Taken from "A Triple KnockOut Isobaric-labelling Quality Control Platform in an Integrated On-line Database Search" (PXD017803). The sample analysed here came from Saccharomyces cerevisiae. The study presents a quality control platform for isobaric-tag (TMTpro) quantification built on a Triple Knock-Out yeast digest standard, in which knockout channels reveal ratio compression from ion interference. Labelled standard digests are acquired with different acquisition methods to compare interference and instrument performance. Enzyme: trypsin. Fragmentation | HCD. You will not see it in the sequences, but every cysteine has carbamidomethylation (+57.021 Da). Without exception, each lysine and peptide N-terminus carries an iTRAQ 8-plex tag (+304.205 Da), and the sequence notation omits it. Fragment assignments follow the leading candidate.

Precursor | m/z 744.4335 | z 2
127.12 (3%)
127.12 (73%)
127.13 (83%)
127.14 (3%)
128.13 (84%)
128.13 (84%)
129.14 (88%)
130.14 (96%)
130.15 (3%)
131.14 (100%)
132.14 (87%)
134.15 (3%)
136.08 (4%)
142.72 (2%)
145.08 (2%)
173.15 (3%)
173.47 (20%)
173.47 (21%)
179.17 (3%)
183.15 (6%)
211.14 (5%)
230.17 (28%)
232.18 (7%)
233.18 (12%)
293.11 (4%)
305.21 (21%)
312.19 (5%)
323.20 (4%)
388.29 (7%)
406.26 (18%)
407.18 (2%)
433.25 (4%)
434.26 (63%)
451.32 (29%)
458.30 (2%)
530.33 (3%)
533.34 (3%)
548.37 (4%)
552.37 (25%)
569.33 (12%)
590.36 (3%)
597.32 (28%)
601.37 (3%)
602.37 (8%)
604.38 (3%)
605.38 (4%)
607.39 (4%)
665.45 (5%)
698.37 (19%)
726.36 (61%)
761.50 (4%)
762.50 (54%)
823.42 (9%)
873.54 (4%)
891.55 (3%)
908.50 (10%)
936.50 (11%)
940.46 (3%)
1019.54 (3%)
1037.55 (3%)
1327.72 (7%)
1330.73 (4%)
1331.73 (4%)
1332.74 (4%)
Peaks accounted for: 136.08 [immonium Y]; 305.21 [intact tag]; 312.19 [PLT internal]; 406.26 [a1]; 434.26 [b1]; 451.32 [y1]; 552.37 [y2]; 569.33 [a2]; 597.32 [b2]; 665.45 [y3]; 698.37 [a3]; 726.36 [b3]; 762.50 [y4]; 823.42 [b4]; 873.54 [y5-18]; 891.55 [y5]; 908.50 [a5]; 936.50 [b5]; 1019.54 [b6-18]; 1037.55 [b6]
Candidate: EYEPLTK
Certainty: high
Mods: only the fixed ones; Monoisotopic mass: 1486.8493 Da; Mass error: +2.1 ppm; Share of listed intensity explained: 30%; Backbone bonds with an ion: 6 of 6